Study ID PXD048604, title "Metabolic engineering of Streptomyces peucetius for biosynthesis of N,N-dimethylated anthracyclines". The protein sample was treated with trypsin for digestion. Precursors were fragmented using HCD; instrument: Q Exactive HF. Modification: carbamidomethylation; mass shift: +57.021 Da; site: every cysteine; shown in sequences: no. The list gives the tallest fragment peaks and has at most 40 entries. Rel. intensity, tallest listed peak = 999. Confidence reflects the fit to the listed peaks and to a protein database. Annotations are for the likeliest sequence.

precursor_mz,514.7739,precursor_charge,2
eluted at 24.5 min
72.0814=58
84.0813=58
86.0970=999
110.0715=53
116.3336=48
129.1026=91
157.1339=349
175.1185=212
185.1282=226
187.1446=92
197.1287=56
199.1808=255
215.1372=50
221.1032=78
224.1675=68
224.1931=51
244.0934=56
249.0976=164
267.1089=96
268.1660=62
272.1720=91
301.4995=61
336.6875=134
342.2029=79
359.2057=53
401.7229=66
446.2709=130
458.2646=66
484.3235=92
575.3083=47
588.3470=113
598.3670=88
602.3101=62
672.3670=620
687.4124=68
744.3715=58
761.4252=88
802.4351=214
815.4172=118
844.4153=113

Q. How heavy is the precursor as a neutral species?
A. The m/z less the proton mass (1.00728), all multiplied by 2, is 1027.533 Da.

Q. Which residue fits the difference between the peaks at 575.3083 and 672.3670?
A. The gap is 97.0587, which matches proline (P), residue mass 97.0528.

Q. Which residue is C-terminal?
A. Arginine (R).

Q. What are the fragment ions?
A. {"y1": 175.12, "y4": 446.27, "y5": 575.31, "y6": 672.37, "y6^2": 336.69, "y8": 844.42, "b2": 185.13, "a2": 157.13, "AGD internal": 244.09, "immonium V": 72.08, "immonium L/I": 86.10}

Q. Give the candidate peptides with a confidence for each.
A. LAGDPEATVR
Confidence in the match: 99%

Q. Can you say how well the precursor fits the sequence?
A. +3.3 ppm, based on a calculated m/z of 514.7722.